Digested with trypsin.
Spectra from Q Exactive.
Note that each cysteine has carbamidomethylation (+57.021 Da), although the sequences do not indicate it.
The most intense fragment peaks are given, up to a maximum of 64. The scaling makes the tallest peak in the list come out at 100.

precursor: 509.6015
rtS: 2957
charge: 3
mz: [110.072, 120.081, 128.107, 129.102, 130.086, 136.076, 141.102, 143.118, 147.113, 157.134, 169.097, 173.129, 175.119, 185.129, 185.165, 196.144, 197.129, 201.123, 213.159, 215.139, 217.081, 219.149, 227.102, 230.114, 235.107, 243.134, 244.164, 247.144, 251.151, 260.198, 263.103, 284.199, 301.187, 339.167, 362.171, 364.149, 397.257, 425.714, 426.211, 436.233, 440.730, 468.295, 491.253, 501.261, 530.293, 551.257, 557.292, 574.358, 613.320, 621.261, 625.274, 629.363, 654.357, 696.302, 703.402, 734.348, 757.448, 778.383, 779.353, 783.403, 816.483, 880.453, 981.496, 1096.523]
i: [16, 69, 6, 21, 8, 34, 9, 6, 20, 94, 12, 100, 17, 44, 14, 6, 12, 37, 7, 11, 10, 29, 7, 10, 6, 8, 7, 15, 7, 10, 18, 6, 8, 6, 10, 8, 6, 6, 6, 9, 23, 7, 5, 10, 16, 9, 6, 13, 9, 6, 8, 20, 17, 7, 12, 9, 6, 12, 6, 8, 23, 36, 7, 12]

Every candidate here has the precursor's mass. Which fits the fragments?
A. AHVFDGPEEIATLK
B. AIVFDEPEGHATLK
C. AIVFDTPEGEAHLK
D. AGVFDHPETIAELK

C, AIVFDTPEGEAHLK. Series b and y, matched ions: 2 for A, 7 for B, 13 for C and 2 for D.

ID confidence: 0.99
Fragment assignments: [(147.113, "y1"), (260.198, "y2"), (397.257, "y3"), (468.295, "y4"), (654.357, "y6"), (783.403, "y7"), (880.453, "y8"), (440.730, "y8²⁺"), (981.496, "y9"), (491.253, "y9²⁺"), (1096.523, "y10"), (185.129, "b2"), (284.199, "b3"), (129.102, "y1-H2O"), (130.086, "y1-NH3"), (157.134, "a2"), (362.171, "int(VFD)"), (364.149, "int(FDT)"), (621.261, "int(PEGEAH)"), (110.072, "Imm-H"), (120.081, "Imm-F")]